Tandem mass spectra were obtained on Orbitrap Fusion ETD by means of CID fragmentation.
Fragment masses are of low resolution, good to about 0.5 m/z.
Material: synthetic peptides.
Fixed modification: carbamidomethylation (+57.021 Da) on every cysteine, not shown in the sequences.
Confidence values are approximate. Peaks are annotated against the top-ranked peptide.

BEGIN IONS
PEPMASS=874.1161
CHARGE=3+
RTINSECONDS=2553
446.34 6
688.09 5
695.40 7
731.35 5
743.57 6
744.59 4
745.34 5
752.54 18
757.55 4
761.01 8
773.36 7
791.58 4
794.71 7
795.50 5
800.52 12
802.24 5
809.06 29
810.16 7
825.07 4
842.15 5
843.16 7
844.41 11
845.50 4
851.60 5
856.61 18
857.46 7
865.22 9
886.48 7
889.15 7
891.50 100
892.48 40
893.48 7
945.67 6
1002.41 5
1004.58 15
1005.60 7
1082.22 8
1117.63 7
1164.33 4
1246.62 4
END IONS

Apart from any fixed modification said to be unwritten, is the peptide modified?
No, none.

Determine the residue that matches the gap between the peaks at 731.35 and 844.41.
gap=113.06; residue=leucine or isoleucine (L/I); residue mass=113.08

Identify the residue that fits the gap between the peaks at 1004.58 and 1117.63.
With a residue mass of 113.08, leucine or isoleucine (L/I) matches the gap of 113.05.

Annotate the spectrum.
y7++ at 446.34, b11++ at 688.09, y5+ at 695.40, b6+ at 731.35, b12++ at 752.54, b13++ at 809.06, y13++ at 825.07, b7+ at 844.41, b7+ isotope at 845.50, b14-H2O++ at 856.61, b14++ at 865.22, y14++ at 889.15, y7+ at 891.50, y7+ isotope at 892.48, y15++ at 945.67, y8+ at 1004.58, y8+ isotope at 1005.60, y17++ at 1082.22, y9+ at 1117.63, b19++ at 1164.33, y10+ at 1246.62

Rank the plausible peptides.
SEIQCIIKNQCELLPVTYHFK
ID confidence: confident, 99%
Other candidates: nothing close

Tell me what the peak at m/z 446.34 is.
m/z 446.34 is labelled y7++, which refers to the last 7 residues (PVTYHFK), charge 2+.

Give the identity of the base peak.
m/z 891.50 = y7+; the last 7 residues (PVTYHFK), charge 1+.